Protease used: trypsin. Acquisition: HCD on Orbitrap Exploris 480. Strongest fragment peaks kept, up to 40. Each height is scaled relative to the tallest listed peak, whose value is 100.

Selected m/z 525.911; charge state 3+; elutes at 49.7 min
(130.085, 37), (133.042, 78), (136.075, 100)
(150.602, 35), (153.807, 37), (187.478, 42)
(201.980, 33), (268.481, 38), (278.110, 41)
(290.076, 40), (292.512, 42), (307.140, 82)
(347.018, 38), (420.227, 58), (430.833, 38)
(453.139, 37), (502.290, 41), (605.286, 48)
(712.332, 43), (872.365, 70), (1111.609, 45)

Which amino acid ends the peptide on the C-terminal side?
Lysine (K)

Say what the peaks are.
y2 (307.140), y3 (420.227), y5 (712.332), y6 (872.365), b2 (278.110), b5 (605.286), y1-NH3 (130.085), internal C[+57.0215]E (290.076), internal C[+57.0215]EY (453.139), Imm-C(cam) (133.042), Imm-Y (136.075)

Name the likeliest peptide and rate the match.
YNVDLVC[+57.0215]EYLC[+57.0215]K (confident, 99%)

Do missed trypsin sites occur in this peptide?
There are none.

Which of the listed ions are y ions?
y2, y3, y5 and y6.

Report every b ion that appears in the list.
b2 and b5.

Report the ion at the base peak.
The ion at m/z 136.075 is Imm-Y, corresponding to the immonium ion of tyrosine.